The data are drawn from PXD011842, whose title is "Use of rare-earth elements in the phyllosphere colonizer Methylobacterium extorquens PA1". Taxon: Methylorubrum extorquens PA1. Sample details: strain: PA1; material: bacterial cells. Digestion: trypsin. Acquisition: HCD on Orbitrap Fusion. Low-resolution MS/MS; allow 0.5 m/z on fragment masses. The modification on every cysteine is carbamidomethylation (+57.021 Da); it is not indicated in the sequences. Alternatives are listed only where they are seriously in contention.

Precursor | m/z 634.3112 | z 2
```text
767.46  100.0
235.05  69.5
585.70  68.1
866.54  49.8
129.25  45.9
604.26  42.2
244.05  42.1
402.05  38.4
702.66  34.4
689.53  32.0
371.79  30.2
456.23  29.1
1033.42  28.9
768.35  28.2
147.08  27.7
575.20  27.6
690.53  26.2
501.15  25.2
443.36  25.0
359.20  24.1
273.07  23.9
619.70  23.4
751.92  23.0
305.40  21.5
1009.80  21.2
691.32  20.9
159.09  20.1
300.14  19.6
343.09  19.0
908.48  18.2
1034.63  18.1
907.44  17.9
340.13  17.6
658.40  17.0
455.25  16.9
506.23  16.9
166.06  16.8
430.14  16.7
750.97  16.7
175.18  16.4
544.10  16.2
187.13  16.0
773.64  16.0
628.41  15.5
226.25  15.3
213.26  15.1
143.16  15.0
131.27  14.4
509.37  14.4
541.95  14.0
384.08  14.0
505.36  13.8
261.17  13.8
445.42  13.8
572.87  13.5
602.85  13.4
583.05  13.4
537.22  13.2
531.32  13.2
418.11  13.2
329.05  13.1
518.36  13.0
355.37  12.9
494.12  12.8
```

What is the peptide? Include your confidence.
{"ASNEVYADLSAK": 0.99}

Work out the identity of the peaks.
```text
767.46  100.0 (y7)
235.05  69.5 (?)
585.70  68.1 (?)
866.54  49.8 (y8)
129.25  45.9 (y1-H2O)
604.26  42.2 (y6)
244.05  42.1 (?)
402.05  38.4 (b4)
702.66  34.4 (?)
689.53  32.0 (?)
371.79  30.2 (?)
456.23  29.1 (?)
1033.42  28.9 (b10-NH3)
768.35  28.2 (y7 13C)
147.08  27.7 (y1)
575.20  27.6 (?)
690.53  26.2 (?)
501.15  25.2 (b5)
443.36  25.0 (?)
359.20  24.1 (?)
273.07  23.9 (b3)
619.70  23.4 (?)
751.92  23.0 (?)
305.40  21.5 (?)
1009.80  21.2 (?)
691.32  20.9 (?)
159.09  20.1 (b2)
300.14  19.6 (?)
343.09  19.0 (?)
908.48  18.2 (?)
1034.63  18.1 (?)
907.44  17.9 (?)
340.13  17.6 (?)
658.40  17.0 (?)
455.25  16.9 (?)
506.23  16.9 (?)
166.06  16.8 (?)
430.14  16.7 (?)
750.97  16.7 (?)
175.18  16.4 (?)
544.10  16.2 (?)
187.13  16.0 (?)
773.64  16.0 (?)
628.41  15.5 (?)
226.25  15.3 (?)
213.26  15.1 (?)
143.16  15.0 (?)
131.27  14.4 (?)
509.37  14.4 (?)
541.95  14.0 (?)
384.08  14.0 (b4-H2O)
505.36  13.8 (?)
261.17  13.8 (?)
445.42  13.8 (?)
572.87  13.5 (?)
602.85  13.4 (?)
583.05  13.4 (?)
537.22  13.2 (?)
531.32  13.2 (?)
418.11  13.2 (y4)
329.05  13.1 (?)
518.36  13.0 (?)
355.37  12.9 (?)
494.12  12.8 (?)
```

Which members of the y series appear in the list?
y1, y4, y6, y7 and y8.